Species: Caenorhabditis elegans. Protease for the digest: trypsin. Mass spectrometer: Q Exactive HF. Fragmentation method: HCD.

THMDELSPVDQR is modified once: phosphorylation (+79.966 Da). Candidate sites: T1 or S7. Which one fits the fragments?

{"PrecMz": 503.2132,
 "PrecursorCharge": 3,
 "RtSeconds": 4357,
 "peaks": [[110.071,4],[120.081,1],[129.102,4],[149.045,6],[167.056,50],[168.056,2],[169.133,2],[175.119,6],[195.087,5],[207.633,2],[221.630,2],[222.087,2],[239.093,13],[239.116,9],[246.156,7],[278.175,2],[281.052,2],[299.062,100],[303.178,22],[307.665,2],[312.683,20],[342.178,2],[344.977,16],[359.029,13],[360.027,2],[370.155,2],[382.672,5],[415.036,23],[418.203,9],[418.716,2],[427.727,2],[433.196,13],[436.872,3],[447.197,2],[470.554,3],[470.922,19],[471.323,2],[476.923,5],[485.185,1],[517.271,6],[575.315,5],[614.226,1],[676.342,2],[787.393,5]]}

b2 at 239.116, b3 at 370.155 and b5 at 614.226: consistent with S7, not with T1. S7 carries the modification: THMDELS[+79.9663]PVDQR.

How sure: 0.99
Fragment assignments: 110.071 imm H; 175.119 y1; 239.116 b2; 303.178 y2; 307.665 y5²⁺; 342.178 y6-H3PO4²⁺; 370.155 b3; 418.203 y3; 447.197 b8-H3PO4²⁺; 470.554 parent-H3PO4³⁺; 485.185 b4; 517.271 y4; 614.226 b5